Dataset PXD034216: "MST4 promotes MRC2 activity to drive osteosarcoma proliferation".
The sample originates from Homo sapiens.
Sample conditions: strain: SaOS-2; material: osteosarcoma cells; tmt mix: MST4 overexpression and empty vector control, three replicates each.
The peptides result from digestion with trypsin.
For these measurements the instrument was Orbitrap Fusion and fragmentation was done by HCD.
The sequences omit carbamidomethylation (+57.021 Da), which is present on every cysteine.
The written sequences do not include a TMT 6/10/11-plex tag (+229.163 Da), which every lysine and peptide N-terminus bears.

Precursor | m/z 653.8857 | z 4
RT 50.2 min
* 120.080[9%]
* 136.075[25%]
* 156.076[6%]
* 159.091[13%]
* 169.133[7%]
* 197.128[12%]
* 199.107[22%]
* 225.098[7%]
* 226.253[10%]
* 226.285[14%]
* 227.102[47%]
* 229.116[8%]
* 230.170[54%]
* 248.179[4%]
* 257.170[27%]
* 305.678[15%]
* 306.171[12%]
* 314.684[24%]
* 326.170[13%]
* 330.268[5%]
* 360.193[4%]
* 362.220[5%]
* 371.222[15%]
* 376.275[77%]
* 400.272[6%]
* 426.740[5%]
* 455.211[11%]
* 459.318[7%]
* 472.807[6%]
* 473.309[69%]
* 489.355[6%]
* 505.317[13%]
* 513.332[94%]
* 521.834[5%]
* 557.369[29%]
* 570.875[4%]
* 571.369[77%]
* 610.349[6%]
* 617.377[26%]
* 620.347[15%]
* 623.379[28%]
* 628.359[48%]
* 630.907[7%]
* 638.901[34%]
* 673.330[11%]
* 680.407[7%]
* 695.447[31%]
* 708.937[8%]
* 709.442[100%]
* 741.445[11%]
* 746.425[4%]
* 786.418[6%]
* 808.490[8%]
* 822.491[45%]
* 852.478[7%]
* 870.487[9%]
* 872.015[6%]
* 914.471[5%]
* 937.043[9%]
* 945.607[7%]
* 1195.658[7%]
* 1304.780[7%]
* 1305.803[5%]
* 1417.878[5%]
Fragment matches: 376.275 -> y1 +K, 513.332 -> y2 +H, 257.170 -> y2²⁺, 628.359 -> y3 +N(deam), 314.684 -> y3²⁺, 741.445 -> y4 +L, 371.222 -> y4²⁺, 870.487 -> y5 +E, 1195.658 -> y8 +PEV, 400.272 -> b2 +GI, 945.607 -> b5 +STK, 473.309 -> b5²⁺, 521.834 -> b6²⁺ +P, 571.369 -> b7²⁺ +V, 1417.878 -> b9 +YI, 709.442 -> b9²⁺, 822.491 -> b11²⁺ +PE, 872.015 -> b12²⁺ +V, 746.425 -> b16³⁺, 610.349 -> y3-H2O, 306.171 -> y3-NH3²⁺, 852.478 -> y5-H2O, 426.740 -> y5-H2O²⁺, 169.133 -> int(PV-CO), 197.128 -> int(PV), 199.107 -> int(PE-CO), 227.102 -> int(PE), 229.116 -> int(EV), 326.170 -> int(PEV), 360.193 -> int(PVY), 455.211 -> int(PEVE), 136.075 -> imm. Y, 230.170 -> cleaved tag
Match: GISTKPVYIPEVELN(deam)HK (prob. 99%)
Modified residues: deamidation on N15
Formula: C112[13C]12H201N24[15N]3O33
Matched intensity: 71%
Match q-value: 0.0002
From protein: E3 ubiquitin/ISG15 ligase TRIM25 (TRIM25, Q14258)
Location: 316-332
Protein's organism: Homo sapiens